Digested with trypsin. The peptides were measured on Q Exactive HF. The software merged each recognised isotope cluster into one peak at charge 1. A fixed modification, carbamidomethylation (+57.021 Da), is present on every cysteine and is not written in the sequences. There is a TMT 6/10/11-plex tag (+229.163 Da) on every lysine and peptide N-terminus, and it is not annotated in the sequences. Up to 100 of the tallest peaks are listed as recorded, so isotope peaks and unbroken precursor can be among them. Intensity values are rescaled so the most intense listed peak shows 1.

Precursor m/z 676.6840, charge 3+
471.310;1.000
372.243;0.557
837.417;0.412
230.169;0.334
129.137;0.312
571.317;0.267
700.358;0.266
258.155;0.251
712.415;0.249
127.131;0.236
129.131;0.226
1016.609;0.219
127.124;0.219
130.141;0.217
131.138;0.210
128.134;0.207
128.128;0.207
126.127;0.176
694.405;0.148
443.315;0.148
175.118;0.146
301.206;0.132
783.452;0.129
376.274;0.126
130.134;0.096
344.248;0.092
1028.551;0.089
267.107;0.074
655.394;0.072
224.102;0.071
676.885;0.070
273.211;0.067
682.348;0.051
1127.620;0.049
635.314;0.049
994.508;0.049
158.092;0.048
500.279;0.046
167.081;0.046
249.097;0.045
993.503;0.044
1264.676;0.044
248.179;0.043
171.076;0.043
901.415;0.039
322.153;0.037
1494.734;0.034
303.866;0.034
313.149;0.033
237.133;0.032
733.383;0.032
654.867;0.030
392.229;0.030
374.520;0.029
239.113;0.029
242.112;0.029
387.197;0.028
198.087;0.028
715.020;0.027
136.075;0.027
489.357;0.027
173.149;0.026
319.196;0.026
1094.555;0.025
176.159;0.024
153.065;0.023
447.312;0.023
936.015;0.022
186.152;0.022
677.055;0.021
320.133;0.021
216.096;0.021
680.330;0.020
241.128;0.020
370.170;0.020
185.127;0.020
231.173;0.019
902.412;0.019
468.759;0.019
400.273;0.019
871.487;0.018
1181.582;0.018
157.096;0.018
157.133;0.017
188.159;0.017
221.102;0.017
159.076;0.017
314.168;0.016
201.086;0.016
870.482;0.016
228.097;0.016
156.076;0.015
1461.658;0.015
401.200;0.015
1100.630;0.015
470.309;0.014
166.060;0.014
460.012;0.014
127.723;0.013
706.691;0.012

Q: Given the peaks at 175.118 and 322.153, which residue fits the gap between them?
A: Here the gap is 147.035, a match for methionine (M) with oxidation with its residue mass of 147.035.

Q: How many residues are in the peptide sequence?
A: The peptide is 18 residues long.

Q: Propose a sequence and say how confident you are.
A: AAVPSGASTGVHEALEM(ox)R [secure]

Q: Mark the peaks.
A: 126.13 -> reporter ion | 127.12 -> reporter ion | 127.13 -> reporter ion | 128.13 -> reporter ion | 128.13 -> reporter ion | 129.13 -> reporter ion | 129.14 -> reporter ion | 130.13 -> reporter ion | 130.14 -> reporter ion | 131.14 -> reporter ion | 153.07 -> y2-17^2+ | 157.10 -> GV internal | 157.13 -> AL-28 internal | 158.09 -> y1-17 | 159.08 -> AS internal | 175.12 -> y1 | 185.13 -> AL internal | 198.09 -> SGA-18 internal | 201.09 -> EA internal | 216.10 -> SGA internal | 224.10 -> PSG-18 internal | 230.17 -> intact tag | 231.17 -> intact tag iso1 | 237.13 -> VH internal | 239.11 -> HE-28 internal | 242.11 -> PSG internal | 249.10 -> HE-18 internal | 258.16 -> y2-64 | 267.11 -> HE internal | 273.21 -> a1 | 301.21 -> b1 | 313.15 -> PSGA internal | 314.17 -> EAL internal | 322.15 -> y2 | 344.25 -> a2 | 372.24 -> b2 | 387.20 -> y3-64 | 443.32 -> a3 | 471.31 -> b3 | 500.28 -> y4-64 | 571.32 -> y5-64 | 635.31 -> y5 | 655.39 -> b5 | 694.41 -> b6-18 | 700.36 -> y6-64 | 712.42 -> b6 | 783.45 -> b7 | 837.42 -> y7-64 | 870.48 -> b8 | 901.42 -> y7 | 902.41 -> y7 iso1 | 993.50 -> y9-64 | 994.51 -> y9-64 iso1 | 1028.55 -> b10 | 1094.56 -> y10-64 | 1127.62 -> b11 | 1181.58 -> y11-64 | 1264.68 -> b12

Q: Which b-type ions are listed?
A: b1, b2, b3, b5, b6, b7, b8, b10, b11 and b12.

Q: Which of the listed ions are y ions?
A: y1, y2, y5 and y7.